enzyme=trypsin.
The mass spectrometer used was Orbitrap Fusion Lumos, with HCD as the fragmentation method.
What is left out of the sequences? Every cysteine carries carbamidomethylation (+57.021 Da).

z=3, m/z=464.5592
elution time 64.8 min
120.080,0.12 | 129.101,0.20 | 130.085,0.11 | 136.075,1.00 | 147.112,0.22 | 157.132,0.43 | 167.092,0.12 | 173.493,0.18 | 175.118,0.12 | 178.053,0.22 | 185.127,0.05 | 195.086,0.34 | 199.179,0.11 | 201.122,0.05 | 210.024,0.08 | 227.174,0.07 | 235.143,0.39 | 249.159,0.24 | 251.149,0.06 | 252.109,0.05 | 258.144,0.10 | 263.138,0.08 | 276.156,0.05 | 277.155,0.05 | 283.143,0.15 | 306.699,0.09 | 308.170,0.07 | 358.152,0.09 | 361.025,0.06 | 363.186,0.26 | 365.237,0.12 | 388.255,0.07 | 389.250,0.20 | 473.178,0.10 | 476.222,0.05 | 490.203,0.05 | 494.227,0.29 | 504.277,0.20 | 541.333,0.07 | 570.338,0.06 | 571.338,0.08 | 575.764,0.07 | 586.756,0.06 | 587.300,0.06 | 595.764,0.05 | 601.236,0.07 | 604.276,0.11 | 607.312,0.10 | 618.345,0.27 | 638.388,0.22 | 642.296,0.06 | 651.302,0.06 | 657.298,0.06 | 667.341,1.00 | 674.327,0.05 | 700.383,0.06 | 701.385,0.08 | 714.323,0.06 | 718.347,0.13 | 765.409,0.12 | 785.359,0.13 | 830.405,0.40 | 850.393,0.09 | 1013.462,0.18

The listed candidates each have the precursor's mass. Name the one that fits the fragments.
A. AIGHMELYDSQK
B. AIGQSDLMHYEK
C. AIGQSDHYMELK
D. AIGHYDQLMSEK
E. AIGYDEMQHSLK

D. b and y ions matched to peaks: 5 for A, 5 for B, 4 for C, 12 for D and 5 for E.

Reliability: very strong
Assigned peaks:
136.075	Imm-Y
157.132	a2
494.227	y4
363.186	y3
147.112	y1
129.101	y1-H2O
1013.462	y8
785.359	b7
718.347	y6-NH3
604.276	y10^2
130.085	y1-NH3
607.312	y5
473.178	int. GHYD
258.144	y2-H2O
358.152	int. GHY
850.393	y7
575.764	y9^2
308.170	int. IGH
657.298	b6
595.764	y10-NH3^2
185.127	b2
276.156	y2
476.222	y4-H2O
Probable second peptide in the scan: VYYDLTR (2+), giving y1 175.118, b2 263.138, y3 389.250, y4 504.277, y5 667.341, y6 830.405